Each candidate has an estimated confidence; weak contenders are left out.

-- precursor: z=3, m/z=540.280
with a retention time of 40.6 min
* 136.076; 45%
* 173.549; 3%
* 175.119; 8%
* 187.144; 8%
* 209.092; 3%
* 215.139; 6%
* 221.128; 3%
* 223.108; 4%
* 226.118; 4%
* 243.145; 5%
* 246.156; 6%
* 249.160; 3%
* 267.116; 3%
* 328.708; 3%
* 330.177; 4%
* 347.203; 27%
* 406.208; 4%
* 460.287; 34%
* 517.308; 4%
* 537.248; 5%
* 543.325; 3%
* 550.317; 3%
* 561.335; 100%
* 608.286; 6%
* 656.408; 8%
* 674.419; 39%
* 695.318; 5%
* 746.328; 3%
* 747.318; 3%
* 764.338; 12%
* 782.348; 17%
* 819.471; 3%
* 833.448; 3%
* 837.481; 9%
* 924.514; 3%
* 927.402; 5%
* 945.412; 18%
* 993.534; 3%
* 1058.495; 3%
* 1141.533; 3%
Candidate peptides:
* NKYMASSYLTLTAR, probability 0.99
Mods: none
Molecular formula: C71H115N19O22S
Backbone bonds with an ion: 12 of 13
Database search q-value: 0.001
Peptide ends: one end was not made by the enzyme
Order taken from the database: N1-K2
Labelled peaks:
* 175.119 = y1
* 246.156 = y2
* 347.203 = y3
* 460.287 = y4
* 561.335 = y5
* 674.419 = y6
* 837.481 = y7
* 924.514 = y8
* 243.145 = b2
* 406.208 = b3
* 537.248 = b4
* 608.286 = b5
* 695.318 = b6
* 782.348 = b7
* 945.412 = b8
* 1058.495 = b9
* 330.177 = y3-NH3
* 543.325 = y5-H2O
* 656.408 = y6-H2O
* 328.708 = y6-H2O²⁺
* 819.471 = y7-H2O
* 993.534 = y9-H2O
* 226.118 = b2-NH3
* 764.338 = b7-H2O
* 927.402 = b8-H2O
* 1141.533 = b10-H2O
* 187.144 = internal LT-CO
* 215.139 = internal LT
* 136.076 = Imm-Y

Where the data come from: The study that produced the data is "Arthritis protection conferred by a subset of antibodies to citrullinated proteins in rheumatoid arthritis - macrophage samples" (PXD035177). Derived from Mus musculus. Recorded for this sample: material: macrophage protein extract; treatment: LPS stimulation overnight; dose: 500 ng/ml LPS; extract: immunoprecipitation with biotinylated monoclonal antibody. Protease used: trypsin. Setup: Orbitrap Fusion Lumos, HCD.